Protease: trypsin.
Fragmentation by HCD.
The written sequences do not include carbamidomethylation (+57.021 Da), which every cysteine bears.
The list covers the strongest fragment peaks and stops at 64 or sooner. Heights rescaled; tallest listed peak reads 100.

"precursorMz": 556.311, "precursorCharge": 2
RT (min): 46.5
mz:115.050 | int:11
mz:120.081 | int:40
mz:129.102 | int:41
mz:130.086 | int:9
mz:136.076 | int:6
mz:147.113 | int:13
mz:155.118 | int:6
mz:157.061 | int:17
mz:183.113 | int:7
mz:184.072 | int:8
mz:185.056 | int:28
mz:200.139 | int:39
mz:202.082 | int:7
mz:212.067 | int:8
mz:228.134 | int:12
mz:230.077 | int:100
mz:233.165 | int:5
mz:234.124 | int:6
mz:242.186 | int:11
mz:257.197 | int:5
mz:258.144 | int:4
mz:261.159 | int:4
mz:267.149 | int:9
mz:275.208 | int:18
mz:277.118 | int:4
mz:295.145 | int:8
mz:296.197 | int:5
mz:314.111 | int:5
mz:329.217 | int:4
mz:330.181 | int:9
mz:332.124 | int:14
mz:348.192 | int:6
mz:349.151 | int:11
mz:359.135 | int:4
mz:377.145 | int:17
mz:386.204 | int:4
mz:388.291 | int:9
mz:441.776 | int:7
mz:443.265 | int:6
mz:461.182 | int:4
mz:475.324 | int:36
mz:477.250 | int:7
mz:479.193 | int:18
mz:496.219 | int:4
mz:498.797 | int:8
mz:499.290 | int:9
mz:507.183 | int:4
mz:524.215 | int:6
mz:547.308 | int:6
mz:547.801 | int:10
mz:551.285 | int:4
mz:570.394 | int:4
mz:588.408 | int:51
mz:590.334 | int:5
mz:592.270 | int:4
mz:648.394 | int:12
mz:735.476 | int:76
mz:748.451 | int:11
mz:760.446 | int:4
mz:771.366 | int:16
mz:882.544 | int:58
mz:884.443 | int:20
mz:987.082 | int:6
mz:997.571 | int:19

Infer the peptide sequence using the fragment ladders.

The precursor ion (m/z 556.311, charge 2+) has a neutral mass of 1110.607 Da.

y series (read from the C-terminus; start 19.018, water plus a proton):
y1 147.113: +128.095 = K
y2 275.208: +128.095 = K
y3 388.291: +113.083 = L/I
y4 475.324: +87.033 = S
y5 588.408: +113.084 = L/I
y6 735.476: +147.068 = F
y7 882.544: +147.068 = F
y8 997.571: +115.027 = perhaps D
MH+ minus the last y ion: 114.04 = N

In the b series, reading runs from the N-terminus and begins at a proton (1.007):
b2 230.077: +229.070 = possibly D + N (order not shown)
b3 377.145: +147.068 = F
b4 524.215: +147.070 = F

Reading, N- to C-terminus: N[115.027 Da]FFLSLKK (unresolved stretches are given as masses). Read L as L or I.

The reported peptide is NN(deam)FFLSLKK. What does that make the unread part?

N(deam) weighs 115.027, for the gap of 115.027.
Whole peptide: calculated 1110.607 Da, measured 1110.607.

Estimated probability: 95%
Peaks accounted for: 230.077 b2 | 735.476 y6 | 882.544 y7 | 588.408 y5 | 129.102 y1-H2O | 120.081 F immonium | 475.324 y4 | 997.571 y8 | 275.208 y2 | 377.145 b3 | 147.113 y1 | 349.151 a3 | 242.186 int. LK | 547.801 parent-NH3++ | 330.181 int. FLS-H2O | 267.149 int. FF-CO | 499.290 y8++ | 130.086 y1-NH3 | 388.291 y3 | 212.067 b2-H2O | 295.145 int. FF | 441.776 y7++ | 202.082 a2 | 348.192 int. FLS | 524.215 b4 | 547.308 parent-H2O++ | 257.197 y2-H2O | 233.165 int. FL-CO | 261.159 int. FL | 359.135 b3-H2O | 570.394 y5-H2O | 329.217 int. SLK | 496.219 a4 | 507.183 b4-NH3